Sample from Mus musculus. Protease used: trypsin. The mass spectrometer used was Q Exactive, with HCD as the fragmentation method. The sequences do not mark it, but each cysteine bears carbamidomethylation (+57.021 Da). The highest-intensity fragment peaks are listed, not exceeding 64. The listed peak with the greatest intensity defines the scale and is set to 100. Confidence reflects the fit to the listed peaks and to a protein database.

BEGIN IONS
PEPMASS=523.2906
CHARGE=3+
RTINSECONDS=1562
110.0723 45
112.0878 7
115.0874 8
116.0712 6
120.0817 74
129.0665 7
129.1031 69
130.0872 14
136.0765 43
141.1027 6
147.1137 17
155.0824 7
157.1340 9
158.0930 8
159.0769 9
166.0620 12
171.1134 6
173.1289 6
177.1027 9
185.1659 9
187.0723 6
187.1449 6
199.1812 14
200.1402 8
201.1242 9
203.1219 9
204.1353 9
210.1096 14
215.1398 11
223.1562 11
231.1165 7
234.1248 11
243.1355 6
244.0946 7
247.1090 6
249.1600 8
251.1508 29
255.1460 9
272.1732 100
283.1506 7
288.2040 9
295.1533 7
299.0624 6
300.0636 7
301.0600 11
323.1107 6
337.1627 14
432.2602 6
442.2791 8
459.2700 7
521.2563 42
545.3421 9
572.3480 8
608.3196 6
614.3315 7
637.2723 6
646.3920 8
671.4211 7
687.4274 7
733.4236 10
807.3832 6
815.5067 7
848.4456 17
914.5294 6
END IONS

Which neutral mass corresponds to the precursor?
1566.850 Da, obtained as 3 × (m/z − 1.00728).

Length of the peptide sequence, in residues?
It contains 13 residues.

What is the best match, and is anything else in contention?
LHIDQIDSTLKER
Assignment confidence: very high

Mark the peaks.
110.0723 (immonium H) | 112.0878 (immonium R-NH3) | 158.0930 (y1-NH3) | 223.1562 (a2) | 251.1508 (b2) | 432.2602 (y3) | 545.3421 (y4) | 646.3920 (y5) | 733.4236 (y6) | 848.4456 (y7)

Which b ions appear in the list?
b2.

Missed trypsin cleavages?
1, C-terminal to K11.

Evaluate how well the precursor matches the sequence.
Against the calculated m/z of 523.2861, the error is +8.5 ppm.